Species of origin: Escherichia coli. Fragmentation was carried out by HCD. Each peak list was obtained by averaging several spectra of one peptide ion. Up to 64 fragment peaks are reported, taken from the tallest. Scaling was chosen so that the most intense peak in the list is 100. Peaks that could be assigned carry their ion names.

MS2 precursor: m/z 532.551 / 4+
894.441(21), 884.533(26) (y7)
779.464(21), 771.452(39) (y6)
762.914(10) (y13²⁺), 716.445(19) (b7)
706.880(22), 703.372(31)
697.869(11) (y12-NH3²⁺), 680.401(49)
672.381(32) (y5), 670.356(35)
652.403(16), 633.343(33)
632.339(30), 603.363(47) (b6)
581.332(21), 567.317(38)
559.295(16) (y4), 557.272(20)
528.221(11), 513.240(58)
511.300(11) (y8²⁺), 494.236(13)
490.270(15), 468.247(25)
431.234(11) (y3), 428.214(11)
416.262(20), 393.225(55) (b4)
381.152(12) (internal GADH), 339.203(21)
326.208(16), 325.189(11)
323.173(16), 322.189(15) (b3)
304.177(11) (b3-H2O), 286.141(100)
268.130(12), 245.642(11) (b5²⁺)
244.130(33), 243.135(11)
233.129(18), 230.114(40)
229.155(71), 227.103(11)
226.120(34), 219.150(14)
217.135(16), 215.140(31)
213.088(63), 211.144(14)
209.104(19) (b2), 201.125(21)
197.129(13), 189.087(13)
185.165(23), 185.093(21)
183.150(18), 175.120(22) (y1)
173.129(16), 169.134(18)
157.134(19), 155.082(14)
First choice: HAIAPLLFGADHLVLQQQR (firm, 99%)
Modified residues: none
Chemical formula: C97H155N29O25
Theoretical neutral mass: 2126.1749 Da
Matched intensity: 23%
Backbone bonds with an ion: 13 of 18
Stretches of unproven order: H1-A2, F8-D11